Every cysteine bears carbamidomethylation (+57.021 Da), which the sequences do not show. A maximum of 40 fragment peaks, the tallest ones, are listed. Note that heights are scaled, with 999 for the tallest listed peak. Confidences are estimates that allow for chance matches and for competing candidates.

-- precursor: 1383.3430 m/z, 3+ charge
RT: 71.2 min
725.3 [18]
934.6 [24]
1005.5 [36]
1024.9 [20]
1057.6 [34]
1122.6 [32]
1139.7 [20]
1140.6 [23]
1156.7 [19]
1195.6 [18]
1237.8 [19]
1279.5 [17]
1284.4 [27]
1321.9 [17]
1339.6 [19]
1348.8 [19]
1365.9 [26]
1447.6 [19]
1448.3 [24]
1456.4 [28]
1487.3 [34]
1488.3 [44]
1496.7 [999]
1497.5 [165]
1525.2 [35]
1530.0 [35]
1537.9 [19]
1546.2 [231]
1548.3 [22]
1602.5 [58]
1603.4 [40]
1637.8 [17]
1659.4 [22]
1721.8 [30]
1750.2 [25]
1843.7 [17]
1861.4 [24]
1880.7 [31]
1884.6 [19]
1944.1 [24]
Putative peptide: ANQNSSNDLLVPGAAQ[Deamidated]AIDQ[Deamidated]MKLEIASEFGVNLGADTTSR (confidence 70%)
Measured neutral mass: 4147.007 Da
Ion assignments:
725.3 [18] [unassigned]
934.6 [24] [y9]
1005.5 [36] [b20++]
1024.9 [20] [unassigned]
1057.6 [34] [b10]
1122.6 [32] [unassigned]
1139.7 [20] [b11-NH3]
1140.6 [23] [unassigned]
1156.7 [19] [b11]
1195.6 [18] [unassigned]
1237.8 [19] [y12]
1279.5 [17] [unassigned]
1284.4 [27] [y24++]
1321.9 [17] [unassigned]
1339.6 [19] [unassigned]
1348.8 [19] [unassigned]
1365.9 [26] [unassigned]
1447.6 [19] [unassigned]
1448.3 [24] [y28++]
1456.4 [28] [b28++]
1487.3 [34] [unassigned]
1488.3 [44] [unassigned]
1496.7 [999] [y29++]
1497.5 [165] [unassigned]
1525.2 [35] [unassigned]
1530.0 [35] [b29++]
1537.9 [19] [unassigned]
1546.2 [231] [y30++]
1548.3 [22] [unassigned]
1602.5 [58] [unassigned]
1603.4 [40] [unassigned]
1637.8 [17] [unassigned]
1659.4 [22] [y32++]
1721.8 [30] [b33++]
1750.2 [25] [b34++]
1843.7 [17] [unassigned]
1861.4 [24] [unassigned]
1880.7 [31] [unassigned]
1884.6 [19] [unassigned]
1944.1 [24] [b38++]

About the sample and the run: Organism(s): Bacillus subtilis subsp. subtilis str. 168. Recorded for this sample: strain: 168 trp+; material: cells (intracellular proteins); extract: Arg-C digest; method: LTQ Orbitrap Elite, CID. Fragmented by CID. The fragment scans are low resolution (about ±0.5 m/z).